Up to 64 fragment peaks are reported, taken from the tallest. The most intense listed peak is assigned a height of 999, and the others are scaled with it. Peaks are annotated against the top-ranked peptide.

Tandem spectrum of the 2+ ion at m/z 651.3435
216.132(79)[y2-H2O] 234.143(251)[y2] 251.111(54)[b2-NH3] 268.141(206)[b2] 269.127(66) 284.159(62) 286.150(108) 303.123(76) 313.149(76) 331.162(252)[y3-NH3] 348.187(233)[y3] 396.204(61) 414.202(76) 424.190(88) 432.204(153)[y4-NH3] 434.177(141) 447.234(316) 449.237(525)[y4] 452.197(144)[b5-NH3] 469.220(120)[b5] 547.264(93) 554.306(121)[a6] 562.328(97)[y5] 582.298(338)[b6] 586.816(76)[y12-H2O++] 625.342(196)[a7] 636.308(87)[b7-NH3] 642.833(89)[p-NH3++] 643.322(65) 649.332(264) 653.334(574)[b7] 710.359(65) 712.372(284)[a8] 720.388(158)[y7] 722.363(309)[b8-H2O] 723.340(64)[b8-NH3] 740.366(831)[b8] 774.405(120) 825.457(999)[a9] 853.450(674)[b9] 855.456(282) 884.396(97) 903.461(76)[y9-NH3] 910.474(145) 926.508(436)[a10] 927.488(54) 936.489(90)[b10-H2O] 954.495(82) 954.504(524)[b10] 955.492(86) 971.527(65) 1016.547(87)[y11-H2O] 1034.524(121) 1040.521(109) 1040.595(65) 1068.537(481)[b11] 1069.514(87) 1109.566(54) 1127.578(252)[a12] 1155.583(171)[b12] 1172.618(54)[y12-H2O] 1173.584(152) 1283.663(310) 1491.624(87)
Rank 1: [Gln->pyro-Glu]-QRGGSLASITNSK [very strong, 99%]
Modified residues: cyclisation to pyroglutamate on the N-terminus; Theoretical neutral mass: 1300.6735 Da; Error: -0.8 ppm; Explained intensity: 72%; Source protein: C-type lectin domain-containing protein (GSONMT00064360001, A0A060W1N4); Precursor neutral mass: 1300.672 Da

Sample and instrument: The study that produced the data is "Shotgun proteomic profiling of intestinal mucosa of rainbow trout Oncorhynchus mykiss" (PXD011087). The sample was taken from Oncorhynchus mykiss. Experimental condition: material: posterior intestinal mucosa; treatment: Yersinia ruckeri biotype 1 (CSF007-82) bath exposure; time: 3 days post exposure; extract: FASP tryptic digest. enzyme=trypsin. Instrument used: TripleTOF 5600.